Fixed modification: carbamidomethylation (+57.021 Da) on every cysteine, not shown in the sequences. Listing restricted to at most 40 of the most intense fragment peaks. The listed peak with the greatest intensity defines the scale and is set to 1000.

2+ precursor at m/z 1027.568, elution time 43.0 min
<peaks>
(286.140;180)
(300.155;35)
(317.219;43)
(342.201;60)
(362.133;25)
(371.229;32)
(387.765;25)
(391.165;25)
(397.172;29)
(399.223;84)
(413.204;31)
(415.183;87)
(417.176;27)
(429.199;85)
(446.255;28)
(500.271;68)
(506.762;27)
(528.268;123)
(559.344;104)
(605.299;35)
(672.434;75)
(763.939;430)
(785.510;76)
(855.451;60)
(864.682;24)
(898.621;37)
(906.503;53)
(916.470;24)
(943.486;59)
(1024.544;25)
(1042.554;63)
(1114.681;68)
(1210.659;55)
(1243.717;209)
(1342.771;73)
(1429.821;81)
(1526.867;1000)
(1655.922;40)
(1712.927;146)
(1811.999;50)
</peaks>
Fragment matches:
317.219	y3+ +GLK
446.255	y4+ +E
559.344	y5+ +L
672.434	y6+ +I
785.510	y7+ +L
1114.681	y10+ +DTI
1243.717	y11+ +E
1342.771	y12+ +V
1429.821	y13+ +S
1526.867	y14+ +P
763.939	y14++
1655.922	y15+ +E
1712.927	y16+ +G
1811.999	y17+ +V
906.503	y17++
342.201	b3+ +IEV
399.223	b4+ +G
528.268	b5+ +E
371.229	a4+
500.271	a5+
286.140	internal-EVG
300.155	internal-LEG
413.204	internal-EPSV
415.183	internal-EVGE
Matches:
#1 IEVGEPSVEDTILILEGLK (0.99)
Formula: C92H156N20O32
Bond coverage: 13 of 18
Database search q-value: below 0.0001
Residues the ladder does not order: I1-E2, D10-I12, G17-K19

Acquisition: Sample: Myxococcus xanthus DK 1622. The sample: strain: DK1622 background; material: cells. Protein digestion was performed with trypsin. These are HCD spectra acquired on Orbitrap Exploris 480.